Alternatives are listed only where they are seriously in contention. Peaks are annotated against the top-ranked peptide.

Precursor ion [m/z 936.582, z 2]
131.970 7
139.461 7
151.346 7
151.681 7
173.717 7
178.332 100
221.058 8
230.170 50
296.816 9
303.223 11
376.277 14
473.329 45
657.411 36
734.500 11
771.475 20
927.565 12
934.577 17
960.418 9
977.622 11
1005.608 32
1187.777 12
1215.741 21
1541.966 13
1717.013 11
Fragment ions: {"y1 +K(+229.16)": 376.277, "y2 +P": 473.329, "y4 +PS": 657.411, "b2 +(+229.16)-FK(+229.16)": 734.500, "b4 +AE": 934.577, "b5 +A": 1005.608, "b7 +PL": 1215.741, "a5": 977.622, "prec-H2O++": 927.565, "tag ion": 230.170}
Candidate peptides: {"(+229.16)-FK(+229.16)AEAPLPSPK(+229.16)": "99%"}
Chemical formula: C80[13C]12H149N16[15N]3O21; Monoisotopic mass: 1871.1489 Da; Explained intensity: 52%; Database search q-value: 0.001; Protein match: Neuroblast differentiation-associated protein AHNAK (AHNAK, Q09666); Protein positions: 5102-5112

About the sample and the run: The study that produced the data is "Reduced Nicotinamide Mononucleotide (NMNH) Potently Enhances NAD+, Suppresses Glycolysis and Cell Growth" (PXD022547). In terms of species, the sample is from Homo sapiens. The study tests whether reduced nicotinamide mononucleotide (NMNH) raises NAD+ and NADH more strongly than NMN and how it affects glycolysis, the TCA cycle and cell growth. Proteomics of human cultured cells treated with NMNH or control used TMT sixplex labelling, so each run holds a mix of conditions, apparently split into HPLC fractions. Proteins extracted in 8 M urea, reduced, alkylated, trypsin digested 14 h, TMT sixplex labelled, pooled, desalted, HPLC fractionated; nano-LC-MS/MS on Orbitrap Fusion Lumos in data-dependent acquisition. Sample conditions: material: cultured cells. Digest: trypsin. Measured on Orbitrap Fusion Lumos (HCD).